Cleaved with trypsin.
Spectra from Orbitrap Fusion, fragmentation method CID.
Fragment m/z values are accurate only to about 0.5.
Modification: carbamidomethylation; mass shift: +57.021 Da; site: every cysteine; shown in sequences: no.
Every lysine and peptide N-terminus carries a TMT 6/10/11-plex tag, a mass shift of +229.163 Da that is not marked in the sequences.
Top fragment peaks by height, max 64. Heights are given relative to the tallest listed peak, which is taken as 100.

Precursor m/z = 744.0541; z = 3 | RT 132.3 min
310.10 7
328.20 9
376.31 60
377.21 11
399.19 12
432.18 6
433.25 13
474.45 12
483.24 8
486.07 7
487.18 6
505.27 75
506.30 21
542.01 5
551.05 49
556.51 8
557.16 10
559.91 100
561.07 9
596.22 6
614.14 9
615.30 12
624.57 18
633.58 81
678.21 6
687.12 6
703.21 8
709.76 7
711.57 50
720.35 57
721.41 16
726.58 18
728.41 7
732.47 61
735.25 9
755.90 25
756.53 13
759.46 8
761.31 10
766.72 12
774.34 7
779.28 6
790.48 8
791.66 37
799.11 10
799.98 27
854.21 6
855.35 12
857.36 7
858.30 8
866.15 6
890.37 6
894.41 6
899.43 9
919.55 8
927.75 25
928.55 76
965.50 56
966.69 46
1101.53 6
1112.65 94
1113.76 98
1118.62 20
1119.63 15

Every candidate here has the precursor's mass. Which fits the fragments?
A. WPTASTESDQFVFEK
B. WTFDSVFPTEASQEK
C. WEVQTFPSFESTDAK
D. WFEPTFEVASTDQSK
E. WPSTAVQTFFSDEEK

Result: B, WTFDSVFPTEASQEK.

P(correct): 0.99
Peak assignments:
376.31,y1
505.27,y2
791.66,y5
1118.62,y8
559.91,y8^2+
726.58,y11^2+
857.36,y13^2+
779.28,b4
965.50,b6
1112.65,b7
557.16,b7^2+
755.90,b11^2+
615.30,y3-H2O
624.57,y9-H2O^2+
761.31,b4-H2O
711.57,b10-H2O^2+
790.48,b12-H2O^2+
633.58,y9^2+ or y3
720.35,y4 or b10^2+
377.21,y1 13C
506.30,y2 13C
1119.63,y8 13C